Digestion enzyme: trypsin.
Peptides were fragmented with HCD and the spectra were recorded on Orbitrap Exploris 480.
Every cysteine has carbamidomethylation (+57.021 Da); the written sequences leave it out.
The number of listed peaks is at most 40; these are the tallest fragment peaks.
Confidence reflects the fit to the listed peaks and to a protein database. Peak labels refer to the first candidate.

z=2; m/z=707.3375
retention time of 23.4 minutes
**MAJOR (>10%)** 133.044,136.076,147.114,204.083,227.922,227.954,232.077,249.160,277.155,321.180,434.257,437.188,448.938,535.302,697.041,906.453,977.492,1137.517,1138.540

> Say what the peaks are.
[(147.114, "y1"), (321.180, "y3"), (434.257, "y4"), (535.302, "y5"), (906.453, "y8"), (977.492, "y9"), (1137.517, "y10"), (277.155, "b2"), (437.188, "b3"), (249.160, "a2"), (232.077, "internal-CA"), (133.044, "imm(C(cam))"), (136.076, "imm(Y)")]

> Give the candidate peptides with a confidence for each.
YICANQETISSK
Assignment confidence: secure

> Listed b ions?
b2 and b3.

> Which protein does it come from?
Albumin (Alb, A0AAX6NVW4, Heterocephalus glaber), residues 301 to 312; the same sequence is also encoded elsewhere (other genes: 1).

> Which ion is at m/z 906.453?
Identity of m/z 906.453: y8 - the last 8 residues (NQETISSK), charge 1+.

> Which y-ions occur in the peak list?
y1, y3, y4, y5, y8, y9 and y10.